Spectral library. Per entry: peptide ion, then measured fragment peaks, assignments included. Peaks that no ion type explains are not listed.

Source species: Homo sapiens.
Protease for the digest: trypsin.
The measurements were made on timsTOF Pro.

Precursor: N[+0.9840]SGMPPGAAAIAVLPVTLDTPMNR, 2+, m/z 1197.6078
323.172|7 [int. PPGA] / 488.182|14 [b5] / 517.250|12 [y4] / 618.315|8 [y5] / 713.290|35 [b8]
766.320|6 [b9-H2O] / 784.341|8 [b9] / 855.368|16 [b10] / 947.462|12 [y8] / 968.453|8 [b11]
1002.553|100 [y20^2+] / 1039.497|17 [b12] / 1068.070|5 [y21^2+] / 1138.547|7 [b13] / 1143.587|19 [y10]
1251.645|19 [b14] / 1252.639|22 [b14 isotope] / 1256.660|5 [y11] / 1257.661|8 [y11 isotope] / 1355.717|8 [y12]
1426.771|5 [y13] / 1539.853|5 [y14]
Probability correct: 0.98

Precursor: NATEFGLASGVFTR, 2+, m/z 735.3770
398.166|24 [b4-H2O] / 423.239|14 [y3] / 579.330|48 [y5] / 666.352|55 [y6] / 716.326|22 [b7-NH3]
726.373|11 [parent-H2O^2+] / 726.856|13 [parent-NH3^2+] / 733.352|14 [b7] / 737.395|92 [y7] / 804.387|14 [b8]
850.479|53 [y8] / 907.499|100 [y9] / 1054.570|32 [y10]
Probability correct: 0.99

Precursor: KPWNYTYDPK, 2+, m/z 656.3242
226.157|4 [b2] / 244.166|45 [y2] / 256.146|4 [int. PW-CO] / 284.142|7 [int. PW] / 359.194|5 [y3]
394.227|9 [b3-H2O] / 398.184|10 [int. PWN] / 412.236|11 [b3] / 464.193|2 [int. WNY] / 509.250|4 [b4-NH3]
522.258|7 [y4] / 526.281|3 [b4] / 561.246|9 [int. PWNY] / 565.242|5 [int. WNYT] / 592.278|16 [y9^2+]
605.295|5 [y5-H2O] / 623.306|7 [y5] / 647.318|6 [parent-H2O^2+] / 647.813|21 [parent-NH3^2+] / 661.348|4 [a5]
662.292|4 [int. PWNYT] / 672.314|6 [b5-NH3] / 689.342|13 [b5] / 772.377|4 [b6-H2O] / 786.368|8 [y6]
790.386|12 [b6] / 900.411|12 [y7] / 925.462|3 [a7] / 953.453|7 [b7] / 1050.469|19 [b8-H2O]
1051.454|24 [b8-NH3] / 1068.479|100 [b8] / 1086.494|16 [y8] / 1183.546|19 [y9]
Probability correct: 0.99